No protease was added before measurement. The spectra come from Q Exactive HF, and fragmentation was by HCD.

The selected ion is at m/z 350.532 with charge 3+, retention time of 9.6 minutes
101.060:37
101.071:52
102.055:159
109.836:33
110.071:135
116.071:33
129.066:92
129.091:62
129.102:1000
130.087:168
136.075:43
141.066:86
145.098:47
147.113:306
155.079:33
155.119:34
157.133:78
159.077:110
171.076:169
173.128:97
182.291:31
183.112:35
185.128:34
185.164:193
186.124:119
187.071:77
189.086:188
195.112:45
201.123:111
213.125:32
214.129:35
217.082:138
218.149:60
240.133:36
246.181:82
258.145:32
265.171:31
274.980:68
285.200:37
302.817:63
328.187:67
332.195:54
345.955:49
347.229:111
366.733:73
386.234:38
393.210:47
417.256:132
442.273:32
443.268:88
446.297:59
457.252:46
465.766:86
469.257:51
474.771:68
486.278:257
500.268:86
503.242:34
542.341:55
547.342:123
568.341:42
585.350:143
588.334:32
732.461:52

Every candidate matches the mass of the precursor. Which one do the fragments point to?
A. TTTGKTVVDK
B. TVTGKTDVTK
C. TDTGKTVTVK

TDTGKTVTVK, labeled C.

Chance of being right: 99%
Marked peaks: 129.102 = y1-H2O; 147.113 = y1; 189.086 = a2; 130.087 = y1-NH3; 217.082 = b2; 417.256 = y8++; 547.342 = y5; 347.229 = y3; 465.766 = y9-H2O++; 246.181 = y2; 366.733 = y7++; 474.771 = y9++; 446.297 = y4; 732.461 = y7; 503.242 = b5; 265.171 = y5-H2O++